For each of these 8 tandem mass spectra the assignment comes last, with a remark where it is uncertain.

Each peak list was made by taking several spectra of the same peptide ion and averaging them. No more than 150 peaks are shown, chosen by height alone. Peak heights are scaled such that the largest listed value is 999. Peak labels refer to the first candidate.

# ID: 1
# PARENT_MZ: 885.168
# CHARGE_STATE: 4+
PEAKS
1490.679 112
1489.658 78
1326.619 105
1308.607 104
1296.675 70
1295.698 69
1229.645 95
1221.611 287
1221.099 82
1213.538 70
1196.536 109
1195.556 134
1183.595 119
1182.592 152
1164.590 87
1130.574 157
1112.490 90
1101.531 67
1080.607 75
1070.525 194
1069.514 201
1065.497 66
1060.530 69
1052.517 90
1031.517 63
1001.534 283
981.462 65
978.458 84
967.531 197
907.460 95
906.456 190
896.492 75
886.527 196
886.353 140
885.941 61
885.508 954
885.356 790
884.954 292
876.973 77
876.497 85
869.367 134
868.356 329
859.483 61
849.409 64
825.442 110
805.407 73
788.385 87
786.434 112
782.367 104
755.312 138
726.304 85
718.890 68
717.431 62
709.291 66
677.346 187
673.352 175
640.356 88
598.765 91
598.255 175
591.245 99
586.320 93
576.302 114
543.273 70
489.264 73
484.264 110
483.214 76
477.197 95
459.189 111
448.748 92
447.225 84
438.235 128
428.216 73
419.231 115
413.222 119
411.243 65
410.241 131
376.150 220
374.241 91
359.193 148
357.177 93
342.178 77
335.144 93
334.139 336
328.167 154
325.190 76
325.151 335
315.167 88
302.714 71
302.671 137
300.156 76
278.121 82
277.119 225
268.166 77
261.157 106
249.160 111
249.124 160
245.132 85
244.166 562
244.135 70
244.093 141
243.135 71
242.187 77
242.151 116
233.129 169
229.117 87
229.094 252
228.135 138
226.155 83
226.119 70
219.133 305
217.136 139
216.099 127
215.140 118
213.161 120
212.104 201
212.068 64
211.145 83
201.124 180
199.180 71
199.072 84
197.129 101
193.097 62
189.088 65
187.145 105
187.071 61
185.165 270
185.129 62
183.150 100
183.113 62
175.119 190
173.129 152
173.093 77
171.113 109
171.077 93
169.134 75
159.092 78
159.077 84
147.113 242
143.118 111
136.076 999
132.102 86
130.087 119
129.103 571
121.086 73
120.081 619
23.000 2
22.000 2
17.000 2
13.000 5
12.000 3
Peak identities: 120.08 is imm. F, 121.09 is imm. F iso1, 129.10 is y1-H2O, 130.09 is y1-NH3, 136.08 is imm. Y, 147.11 is y1, 217.14 is a2, 244.14 is y2-NH3, 245.13 is b2, 261.16 is y2, 374.24 is y3, 376.15 is internal-PYD, 477.20 is internal-PYDT, 483.21 is b8^2, 489.26 is y4, 576.30 is y5, 591.25 is internal-PYDTN, 598.26 is b10-H2O^2, 598.77 is b10-NH3^2, 677.35 is y6, 788.39 is y7-NH3, 805.41 is y7, 868.36 is b7, 869.37 is b7 iso1, 906.46 is y8, 907.46 is y8 iso1, 1069.51 is y9, 1070.53 is y9 iso1, 1112.49 is b9, 1164.59 is y10-H2O, 1182.59 is y10, 1183.60 is y10 iso1, 1213.54 is b10, 1295.70 is y11, 1308.61 is b11-H2O, 1326.62 is b11, 1489.66 is b12, 1490.68 is b12 iso1
Best candidate: MLQEHDNPFTLYPYDTNYIIYTQTSDLNK [low]; or MLQEHDNPFTLYPYDTNYLIYTQTSDLNK [low]

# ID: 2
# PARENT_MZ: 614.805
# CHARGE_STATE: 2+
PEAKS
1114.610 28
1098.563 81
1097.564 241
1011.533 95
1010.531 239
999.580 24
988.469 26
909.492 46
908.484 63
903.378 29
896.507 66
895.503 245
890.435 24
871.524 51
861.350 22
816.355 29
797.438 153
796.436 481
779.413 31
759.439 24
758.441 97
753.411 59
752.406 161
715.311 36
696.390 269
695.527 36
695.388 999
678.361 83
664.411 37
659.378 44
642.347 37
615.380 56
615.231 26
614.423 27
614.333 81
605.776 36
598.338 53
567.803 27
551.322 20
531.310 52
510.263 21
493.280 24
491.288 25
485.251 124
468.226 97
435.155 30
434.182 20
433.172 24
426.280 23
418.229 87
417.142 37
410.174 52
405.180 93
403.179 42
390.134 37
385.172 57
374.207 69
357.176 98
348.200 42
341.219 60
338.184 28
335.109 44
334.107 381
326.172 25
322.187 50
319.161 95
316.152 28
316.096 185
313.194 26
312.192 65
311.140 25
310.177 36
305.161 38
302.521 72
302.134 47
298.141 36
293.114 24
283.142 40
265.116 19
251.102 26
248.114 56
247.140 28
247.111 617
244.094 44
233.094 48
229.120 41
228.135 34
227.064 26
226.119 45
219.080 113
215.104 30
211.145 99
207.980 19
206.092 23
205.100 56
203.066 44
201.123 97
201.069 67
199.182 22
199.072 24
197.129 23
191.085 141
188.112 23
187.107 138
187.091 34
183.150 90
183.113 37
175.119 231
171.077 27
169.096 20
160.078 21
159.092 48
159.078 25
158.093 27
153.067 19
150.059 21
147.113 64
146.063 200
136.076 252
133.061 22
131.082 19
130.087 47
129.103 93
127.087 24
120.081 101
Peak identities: 120.08 is imm. F, 136.08 is imm. Y, 158.09 is y1-NH3, 175.12 is y1, 183.11 is internal-VT-H2O, 183.15 is internal-PI-CO, 187.11 is internal-DV-CO, 188.11 is internal-DV-CO iso1, 191.09 is a2, 201.07 is b2-H2O, 201.12 is internal-VT, 203.07 is internal-SD, 211.15 is internal-PI, 215.10 is internal-DV, 219.08 is b2, 283.14 is internal-YF-CO, 298.14 is internal-DVT-H2O, 302.13 is internal-SDV, 305.16 is y2-NH3, 311.14 is internal-YF, 312.19 is internal-TPI, 313.19 is internal-TPI iso1, 316.10 is b3-H2O, 316.15 is internal-DVT, 322.19 is y2, 334.11 is b3, 335.11 is b3 iso1, 348.20 is y5^2, 374.21 is internal-PIY, 403.18 is internal-SDVT, 405.18 is a4, 433.17 is b4, 468.23 is y3-NH3, 485.25 is y3, 598.34 is y4, 678.36 is y5-NH3, 695.39 is y5, 696.39 is y5 iso1, 779.41 is y6-NH3, 796.44 is y6, 797.44 is y6 iso1, 895.50 is y7, 896.51 is y7 iso1, 1010.53 is y8, 1011.53 is y8 iso1, 1097.56 is y9, 1098.56 is y9 iso1
Best candidate: MSDVTPIYFR [high]
Mods: none

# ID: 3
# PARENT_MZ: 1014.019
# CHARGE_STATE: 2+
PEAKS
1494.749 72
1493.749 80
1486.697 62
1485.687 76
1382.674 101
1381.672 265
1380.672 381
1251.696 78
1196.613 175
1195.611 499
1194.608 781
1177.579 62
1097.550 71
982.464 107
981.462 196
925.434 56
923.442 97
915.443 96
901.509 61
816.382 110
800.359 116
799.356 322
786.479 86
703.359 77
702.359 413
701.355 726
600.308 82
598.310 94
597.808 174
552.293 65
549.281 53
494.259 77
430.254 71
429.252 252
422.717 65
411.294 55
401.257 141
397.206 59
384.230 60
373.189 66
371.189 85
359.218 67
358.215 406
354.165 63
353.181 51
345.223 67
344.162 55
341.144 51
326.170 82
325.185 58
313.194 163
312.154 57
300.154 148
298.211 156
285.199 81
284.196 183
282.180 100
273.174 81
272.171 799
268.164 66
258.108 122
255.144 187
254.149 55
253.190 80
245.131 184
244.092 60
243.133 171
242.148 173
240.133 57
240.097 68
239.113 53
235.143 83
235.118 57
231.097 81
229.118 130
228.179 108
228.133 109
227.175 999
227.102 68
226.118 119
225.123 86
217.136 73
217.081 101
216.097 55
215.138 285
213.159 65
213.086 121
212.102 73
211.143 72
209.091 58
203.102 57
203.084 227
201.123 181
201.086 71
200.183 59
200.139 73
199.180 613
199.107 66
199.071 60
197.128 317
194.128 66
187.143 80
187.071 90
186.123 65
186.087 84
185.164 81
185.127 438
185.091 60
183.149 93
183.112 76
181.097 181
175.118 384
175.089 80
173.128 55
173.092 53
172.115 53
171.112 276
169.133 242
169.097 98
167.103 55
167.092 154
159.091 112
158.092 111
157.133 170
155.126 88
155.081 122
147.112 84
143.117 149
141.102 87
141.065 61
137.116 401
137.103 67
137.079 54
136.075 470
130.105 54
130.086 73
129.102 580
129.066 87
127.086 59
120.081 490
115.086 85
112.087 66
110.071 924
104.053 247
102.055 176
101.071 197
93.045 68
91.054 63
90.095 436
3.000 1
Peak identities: 101.07 is imm. Q, 102.06 is imm. E, 104.05 is imm. M, 112.09 is imm. R-NH3, 158.09 is y1-NH3, 175.12 is y1, 199.18 is a2, 200.18 is a2 iso1, 227.18 is b2, 228.18 is b2 iso1, 242.15 is internal-AIG, 255.14 is y2-NH3, 272.17 is y2, 273.17 is y2 iso1, 300.15 is internal-IGE, 326.17 is internal-EPV, 358.22 is b3, 359.22 is b3 iso1, 371.19 is internal-AIGE, 373.19 is internal-MAIG, 397.21 is internal-IGEP, 401.26 is a4, 429.25 is b4, 430.25 is b4 iso1, 600.31 is y5, 701.36 is y6, 702.36 is y6 iso1, 703.36 is y6 iso2, 799.36 is y7-NH3, 800.36 is y7-NH3 iso1, 816.38 is y7, 915.44 is y8, 1485.69 is y13, 1486.70 is y13 iso1
Best candidate: LLMAIGEPVM[Carbamidomethyl]VDTAQEPR [fairly high]
Mods: carbamidomethylation on M10

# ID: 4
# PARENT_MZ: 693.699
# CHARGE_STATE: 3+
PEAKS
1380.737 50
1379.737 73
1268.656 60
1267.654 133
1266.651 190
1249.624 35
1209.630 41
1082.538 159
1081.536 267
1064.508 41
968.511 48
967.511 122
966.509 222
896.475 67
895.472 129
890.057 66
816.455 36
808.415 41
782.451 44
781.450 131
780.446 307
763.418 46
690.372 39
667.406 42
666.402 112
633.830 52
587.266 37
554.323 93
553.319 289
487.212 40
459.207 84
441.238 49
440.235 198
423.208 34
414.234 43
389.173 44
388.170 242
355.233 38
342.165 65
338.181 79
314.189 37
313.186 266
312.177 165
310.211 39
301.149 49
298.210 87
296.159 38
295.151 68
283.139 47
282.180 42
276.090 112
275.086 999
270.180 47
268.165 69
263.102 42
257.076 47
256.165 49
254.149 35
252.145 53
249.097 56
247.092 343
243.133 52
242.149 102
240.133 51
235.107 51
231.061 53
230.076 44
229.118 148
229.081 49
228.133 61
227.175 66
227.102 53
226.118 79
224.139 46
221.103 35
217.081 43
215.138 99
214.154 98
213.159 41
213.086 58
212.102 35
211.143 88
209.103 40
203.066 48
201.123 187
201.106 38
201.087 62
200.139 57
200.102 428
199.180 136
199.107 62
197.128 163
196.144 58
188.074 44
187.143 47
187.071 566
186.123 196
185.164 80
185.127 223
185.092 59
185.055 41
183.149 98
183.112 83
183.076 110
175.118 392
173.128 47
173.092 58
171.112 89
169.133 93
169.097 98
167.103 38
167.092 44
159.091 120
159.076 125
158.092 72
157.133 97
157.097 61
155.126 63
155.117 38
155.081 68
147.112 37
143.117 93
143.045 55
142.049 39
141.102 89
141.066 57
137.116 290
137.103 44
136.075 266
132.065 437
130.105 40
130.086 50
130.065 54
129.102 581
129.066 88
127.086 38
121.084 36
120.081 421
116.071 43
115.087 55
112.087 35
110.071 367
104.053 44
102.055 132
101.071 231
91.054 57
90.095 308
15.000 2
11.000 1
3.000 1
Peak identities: 101.07 is imm. Q, 110.07 is imm. H, 112.09 is imm. R-NH3, 132.07 is a1, 158.09 is y1-NH3, 175.12 is y1, 247.09 is a2, 257.08 is b2-H2O, 275.09 is b2, 276.09 is b2 iso1, 295.15 is y2-NH3, 301.15 is internal-GKD, 312.18 is y2, 313.19 is internal-IAQ, 314.19 is internal-IAQ iso1, 355.23 is internal-QLL, 388.17 is b3, 389.17 is b3 iso1, 414.23 is internal-LGKD, 423.21 is y3-NH3, 440.24 is y3, 441.24 is y3 iso1, 459.21 is b4, 553.32 is y4, 554.32 is y4 iso1, 587.27 is b5, 633.83 is y11^2, 666.40 is y5, 667.41 is y5 iso1, 690.37 is y12^2, 763.42 is y6-NH3, 780.45 is y6, 781.45 is y6 iso1, 782.45 is y6 iso2, 895.47 is y7, 896.48 is y7 iso1, 966.51 is y8, 967.51 is y8 iso1, 968.51 is y8 iso2, 1064.51 is y9-NH3, 1081.54 is y9, 1082.54 is y9 iso1, 1209.63 is y10, 1249.62 is y11-NH3, 1266.65 is y11, 1267.65 is y11 iso1, 1268.66 is y11 iso2, 1379.74 is y12, 1380.74 is y12 iso1
Best candidate: [Carboxymethyl]-TDIAQLLGKDADNLLQHR [high]
Mods: carboxymethylation on the N-terminus

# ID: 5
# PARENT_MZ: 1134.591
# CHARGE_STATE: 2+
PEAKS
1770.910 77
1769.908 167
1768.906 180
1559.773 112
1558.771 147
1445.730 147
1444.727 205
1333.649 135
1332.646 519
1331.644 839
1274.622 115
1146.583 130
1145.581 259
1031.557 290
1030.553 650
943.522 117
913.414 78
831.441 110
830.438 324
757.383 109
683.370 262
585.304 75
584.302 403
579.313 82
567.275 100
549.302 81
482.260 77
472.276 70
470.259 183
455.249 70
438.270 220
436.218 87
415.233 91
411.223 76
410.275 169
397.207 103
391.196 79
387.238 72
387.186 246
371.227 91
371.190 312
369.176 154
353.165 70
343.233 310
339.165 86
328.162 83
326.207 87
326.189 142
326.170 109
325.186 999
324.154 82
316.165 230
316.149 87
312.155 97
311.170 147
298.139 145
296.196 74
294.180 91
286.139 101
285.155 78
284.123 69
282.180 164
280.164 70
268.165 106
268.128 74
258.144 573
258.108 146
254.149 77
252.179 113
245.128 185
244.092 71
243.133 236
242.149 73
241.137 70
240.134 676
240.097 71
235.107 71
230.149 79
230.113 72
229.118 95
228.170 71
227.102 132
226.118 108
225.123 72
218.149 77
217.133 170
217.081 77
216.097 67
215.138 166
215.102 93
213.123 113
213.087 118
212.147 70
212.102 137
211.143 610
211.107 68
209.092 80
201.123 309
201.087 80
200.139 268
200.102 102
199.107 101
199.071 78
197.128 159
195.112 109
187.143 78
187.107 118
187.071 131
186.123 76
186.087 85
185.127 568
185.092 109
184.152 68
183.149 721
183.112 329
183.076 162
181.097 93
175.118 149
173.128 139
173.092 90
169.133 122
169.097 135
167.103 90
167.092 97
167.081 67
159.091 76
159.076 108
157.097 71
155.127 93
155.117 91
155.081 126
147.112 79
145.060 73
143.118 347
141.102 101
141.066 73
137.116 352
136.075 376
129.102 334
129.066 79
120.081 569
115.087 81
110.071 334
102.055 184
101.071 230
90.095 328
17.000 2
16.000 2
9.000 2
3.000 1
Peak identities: 102.06 is imm. E, 120.08 is imm. F, 173.13 is a2, 183.11 is b2-H2O, 185.13 is y1, 201.12 is b2, 230.15 is a3, 240.13 is b3-H2O, 241.14 is b3-H2O iso1, 258.14 is b3, 268.13 is internal-VGE-H2O, 285.16 is internal-NIG, 286.14 is internal-VGE, 298.14 is internal-DSL-H2O, 316.15 is internal-DSL, 325.19 is internal-PLN, 326.19 is internal-PLN iso1, 343.23 is a4, 371.19 is y3, 371.23 is b4, 387.19 is internal-SGLE, 397.21 is internal-GLEP, 438.27 is internal-PLNI, 470.26 is y4, 482.26 is b5-H2O, 567.28 is y5-NH3, 579.31 is b6-H2O, 584.30 is y5, 585.30 is y5 iso1, 683.37 is y6, 830.44 is y7, 831.44 is y7 iso1, 943.52 is y8, 1030.55 is y9, 1031.56 is y9 iso1, 1145.58 is y10, 1146.58 is y10 iso1, 1274.62 is y11, 1331.64 is y12, 1332.65 is y12 iso1, 1333.65 is y12 iso2, 1444.73 is y13, 1445.73 is y13 iso1, 1558.77 is y14, 1559.77 is y14 iso1, 1768.91 is y16, 1769.91 is y16 iso1, 1770.91 is y16 iso2
Best candidate: LSGLEPLNIGEDSLFVNVGER[Label:13C(6)15N(4)] [high]
Mods: a heavy SILAC label on R21

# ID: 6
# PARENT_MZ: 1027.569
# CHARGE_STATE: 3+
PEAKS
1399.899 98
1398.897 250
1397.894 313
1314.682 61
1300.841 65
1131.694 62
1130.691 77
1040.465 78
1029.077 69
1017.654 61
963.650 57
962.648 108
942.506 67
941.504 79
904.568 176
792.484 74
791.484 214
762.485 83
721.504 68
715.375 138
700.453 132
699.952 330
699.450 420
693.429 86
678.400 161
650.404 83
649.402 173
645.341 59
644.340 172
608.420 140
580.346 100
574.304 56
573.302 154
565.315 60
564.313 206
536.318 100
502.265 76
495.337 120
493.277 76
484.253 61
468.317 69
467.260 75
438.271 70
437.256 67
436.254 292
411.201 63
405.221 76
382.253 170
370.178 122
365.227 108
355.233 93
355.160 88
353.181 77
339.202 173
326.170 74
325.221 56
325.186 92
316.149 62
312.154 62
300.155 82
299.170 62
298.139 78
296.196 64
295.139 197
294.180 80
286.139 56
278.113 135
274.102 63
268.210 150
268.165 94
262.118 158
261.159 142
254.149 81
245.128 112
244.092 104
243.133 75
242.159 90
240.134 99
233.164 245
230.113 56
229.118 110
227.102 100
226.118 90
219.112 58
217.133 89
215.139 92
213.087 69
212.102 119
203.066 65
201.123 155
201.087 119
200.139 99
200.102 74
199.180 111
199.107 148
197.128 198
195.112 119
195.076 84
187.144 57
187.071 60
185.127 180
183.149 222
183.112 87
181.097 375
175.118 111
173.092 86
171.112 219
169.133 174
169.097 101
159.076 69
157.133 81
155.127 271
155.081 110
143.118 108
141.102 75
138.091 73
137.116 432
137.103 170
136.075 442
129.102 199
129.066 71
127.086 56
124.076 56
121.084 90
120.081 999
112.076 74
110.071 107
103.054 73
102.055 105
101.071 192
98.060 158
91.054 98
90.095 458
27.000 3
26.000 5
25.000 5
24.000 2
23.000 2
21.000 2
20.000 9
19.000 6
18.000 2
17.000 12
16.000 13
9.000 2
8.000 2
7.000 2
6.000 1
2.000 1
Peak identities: 101.07 is imm. Q, 102.06 is imm. E, 120.08 is imm. F, 121.08 is imm. F iso1, 136.08 is imm. Y, 137.12 is y1-H2O, 155.13 is y1, 233.16 is a2, 261.16 is b2, 268.21 is y2, 299.17 is internal-LQG, 339.20 is internal-PLQ, 355.23 is internal-GALI, 365.23 is y3-NH3, 382.25 is y3, 436.25 is internal-PPLQ, 437.26 is internal-PPLQ iso1, 467.26 is internal-PLQGA, 493.28 is internal-PPLQG, 495.34 is y4, 564.31 is internal-PPLQGA, 565.32 is internal-PPLQGA iso1, 580.35 is internal-PLQGAL, 608.42 is y5, 699.45 is y13^2, 699.95 is y13^2 iso1, 700.45 is y13^2 iso2, 721.50 is y6, 962.65 is y9, 963.65 is y9 iso1, 1040.47 is b10, 1300.84 is y12, 1397.89 is y13, 1398.90 is y13 iso1, 1399.90 is y13 iso2
Best candidate: IFSGSYAENAAFNPTLPPLQGALILLNLK[Label:13C(6)15N(2)] [fairly high]
Mods: a heavy SILAC label on K29

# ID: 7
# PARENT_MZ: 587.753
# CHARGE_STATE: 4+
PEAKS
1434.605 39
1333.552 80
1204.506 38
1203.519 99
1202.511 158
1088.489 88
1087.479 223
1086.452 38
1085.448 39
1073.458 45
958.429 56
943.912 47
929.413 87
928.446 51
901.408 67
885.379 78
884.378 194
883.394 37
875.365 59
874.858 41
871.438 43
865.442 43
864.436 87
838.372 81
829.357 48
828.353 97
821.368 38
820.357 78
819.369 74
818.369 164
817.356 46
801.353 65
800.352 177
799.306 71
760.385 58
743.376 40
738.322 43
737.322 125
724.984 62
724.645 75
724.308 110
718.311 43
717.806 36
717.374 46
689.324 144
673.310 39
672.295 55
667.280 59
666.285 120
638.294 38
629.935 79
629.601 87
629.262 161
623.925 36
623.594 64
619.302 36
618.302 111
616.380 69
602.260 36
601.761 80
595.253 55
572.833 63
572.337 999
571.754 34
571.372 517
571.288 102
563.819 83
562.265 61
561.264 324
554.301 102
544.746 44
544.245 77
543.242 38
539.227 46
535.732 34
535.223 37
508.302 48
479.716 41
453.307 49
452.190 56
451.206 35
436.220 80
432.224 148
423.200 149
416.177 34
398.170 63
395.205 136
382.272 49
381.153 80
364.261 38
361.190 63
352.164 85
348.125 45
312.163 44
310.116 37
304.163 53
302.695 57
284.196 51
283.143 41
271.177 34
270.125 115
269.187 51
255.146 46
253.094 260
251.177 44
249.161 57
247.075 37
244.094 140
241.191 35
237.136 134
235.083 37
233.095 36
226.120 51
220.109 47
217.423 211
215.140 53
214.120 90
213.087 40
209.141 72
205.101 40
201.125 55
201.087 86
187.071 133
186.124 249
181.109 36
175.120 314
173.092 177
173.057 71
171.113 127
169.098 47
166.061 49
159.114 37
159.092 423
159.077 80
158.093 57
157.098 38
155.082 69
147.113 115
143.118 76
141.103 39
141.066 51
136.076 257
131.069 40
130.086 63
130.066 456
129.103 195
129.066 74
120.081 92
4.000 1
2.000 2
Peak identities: 143.12 is a2, 158.09 is y1-NH3, 159.09 is imm. W, 171.11 is b2, 175.12 is y1, 244.09 is internal-DGA, 304.16 is y2, 310.12 is internal-HDG, 352.16 is internal-VHD, 381.15 is internal-HDGA, 423.20 is internal-GEVH, 432.22 is y3, 544.25 is y4-NH3, 561.26 is y4, 562.27 is y4 iso1, 571.75 is parent-CH4SO^4, 672.30 is y5-NH3, 673.31 is y5-NH3 iso1, 689.32 is y5, 800.35 is y6-H2O, 801.35 is y6-H2O iso1, 818.37 is y6, 819.37 is y6 iso1, 1333.55 is y10-CH4SO, 1434.61 is y11-CH4SO
Best candidate: IGEVHDGAATM[Oxidation]DWMEQEQER [low]; or IGEVHDGAATMDWM[Oxidation]EQEQER [very low]; or IGEVHDGAATMDW[Oxidation]MEQEQER [very low]
The doubt is over which residue is modified.

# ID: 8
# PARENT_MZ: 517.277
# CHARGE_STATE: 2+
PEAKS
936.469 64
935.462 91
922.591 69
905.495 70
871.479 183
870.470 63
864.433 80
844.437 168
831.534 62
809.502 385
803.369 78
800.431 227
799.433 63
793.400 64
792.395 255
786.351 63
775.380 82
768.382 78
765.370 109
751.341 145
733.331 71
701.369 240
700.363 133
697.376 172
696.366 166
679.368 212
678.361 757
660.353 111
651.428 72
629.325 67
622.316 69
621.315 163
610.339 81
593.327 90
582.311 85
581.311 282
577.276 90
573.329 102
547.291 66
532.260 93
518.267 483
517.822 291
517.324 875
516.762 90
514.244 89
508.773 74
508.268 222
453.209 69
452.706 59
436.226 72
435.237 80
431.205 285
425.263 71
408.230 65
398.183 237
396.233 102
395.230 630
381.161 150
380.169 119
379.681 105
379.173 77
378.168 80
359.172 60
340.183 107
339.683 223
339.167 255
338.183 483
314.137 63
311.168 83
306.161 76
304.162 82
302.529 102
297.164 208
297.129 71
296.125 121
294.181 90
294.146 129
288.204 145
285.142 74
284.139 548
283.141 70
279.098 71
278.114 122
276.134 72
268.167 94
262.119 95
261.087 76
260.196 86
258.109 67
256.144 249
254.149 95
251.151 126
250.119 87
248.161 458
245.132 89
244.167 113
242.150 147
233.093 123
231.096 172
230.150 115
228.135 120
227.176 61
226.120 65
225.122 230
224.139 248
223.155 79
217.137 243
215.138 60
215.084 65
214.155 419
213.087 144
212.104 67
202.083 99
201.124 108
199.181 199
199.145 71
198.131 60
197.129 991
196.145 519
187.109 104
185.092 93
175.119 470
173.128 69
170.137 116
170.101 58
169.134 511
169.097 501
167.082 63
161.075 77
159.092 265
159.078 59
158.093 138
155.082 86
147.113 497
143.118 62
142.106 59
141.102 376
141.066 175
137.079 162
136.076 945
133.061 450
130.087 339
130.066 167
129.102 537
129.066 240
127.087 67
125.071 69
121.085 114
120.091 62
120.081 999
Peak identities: 120.08 is imm. F, 121.09 is imm. F iso1, 129.10 is y1-H2O, 130.09 is y1-NH3, 147.11 is y1, 159.09 is imm. W, 214.16 is a2, 224.14 is b2-H2O, 225.12 is b2-NH3, 230.15 is y2-H2O, 242.15 is b2, 248.16 is y2, 338.18 is b3-H2O, 339.17 is b3-NH3, 339.68 is y5^2, 340.18 is y5^2 iso1, 395.23 is y3, 396.23 is y3 iso1, 398.18 is internal-NPW, 431.21 is internal-PWF, 435.24 is b4-H2O, 436.23 is b4-NH3, 508.27 is parent-H2O^2, 508.77 is parent-H2O^2 iso1, 532.26 is internal-PWFT, 581.31 is y4, 582.31 is y4 iso1, 621.32 is b5-H2O, 622.32 is b5-H2O iso1, 660.35 is y5-H2O, 678.36 is y5, 679.37 is y5 iso1, 768.38 is b6-H2O, 775.38 is y6-NH3, 792.40 is y6, 793.40 is y6 iso1, 905.50 is y7
Best candidate: QLNPWFTK [high]
Mods: none

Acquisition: The sample is from Escherichia coli. Spectra were acquired by HCD fragmentation.